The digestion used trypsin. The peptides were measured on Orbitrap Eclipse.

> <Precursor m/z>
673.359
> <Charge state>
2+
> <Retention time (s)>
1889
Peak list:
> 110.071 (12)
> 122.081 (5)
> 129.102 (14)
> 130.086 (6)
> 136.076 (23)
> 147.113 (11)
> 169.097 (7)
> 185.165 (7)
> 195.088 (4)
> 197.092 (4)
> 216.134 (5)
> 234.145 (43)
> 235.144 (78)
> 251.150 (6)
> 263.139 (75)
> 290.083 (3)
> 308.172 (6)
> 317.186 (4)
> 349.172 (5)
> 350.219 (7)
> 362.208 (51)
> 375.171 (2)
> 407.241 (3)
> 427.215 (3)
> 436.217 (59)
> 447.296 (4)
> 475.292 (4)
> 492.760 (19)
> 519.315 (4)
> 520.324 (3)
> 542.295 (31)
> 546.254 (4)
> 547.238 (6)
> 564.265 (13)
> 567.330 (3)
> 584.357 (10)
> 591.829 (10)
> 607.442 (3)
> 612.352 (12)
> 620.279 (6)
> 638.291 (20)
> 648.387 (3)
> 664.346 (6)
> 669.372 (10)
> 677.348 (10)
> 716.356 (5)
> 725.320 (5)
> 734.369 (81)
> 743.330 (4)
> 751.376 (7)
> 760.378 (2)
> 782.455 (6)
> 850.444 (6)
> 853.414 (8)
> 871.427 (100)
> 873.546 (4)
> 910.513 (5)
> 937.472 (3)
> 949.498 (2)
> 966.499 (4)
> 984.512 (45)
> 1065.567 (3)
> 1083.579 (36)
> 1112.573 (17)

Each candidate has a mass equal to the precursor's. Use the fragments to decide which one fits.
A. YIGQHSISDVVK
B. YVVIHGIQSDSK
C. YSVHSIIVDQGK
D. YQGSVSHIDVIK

B; YVVIHGIQSDSK.

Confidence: 99%
What each peak is: y1 +K = 147.113, y2 +S = 234.145, y3 +D = 349.172, y5 +QS = 564.265, y6 +I = 677.348, y7 +G = 734.369, y8 +H = 871.427, y8²⁺ = 436.217, y9 +I = 984.512, y9²⁺ = 492.760, y10 +V = 1083.579, y10²⁺ = 542.295, y11²⁺ +V = 591.829, b2 +YV = 263.139, b3 +V = 362.208, b4 +I = 475.292, b5 +H = 612.352, b6 +G = 669.372, b7 +I = 782.455, b8 +Q = 910.513, b10 +SD = 1112.573, y1-H2O = 129.102, y1-NH3 = 130.086, y2-H2O = 216.134, y5-H2O = 546.254, y5-NH3 = 547.238, y7-H2O = 716.356, y8-H2O = 853.414, y8-H2O²⁺ = 427.215, y9-H2O = 966.499, y10-H2O = 1065.567, a2 = 235.144, a4 = 447.296, a5 = 584.357, internal HG = 195.088, internal IH = 251.150, internal IHG = 308.172, internal VIH = 350.219, internal VIHG = 407.241, immonium H = 110.071, immonium Y = 136.076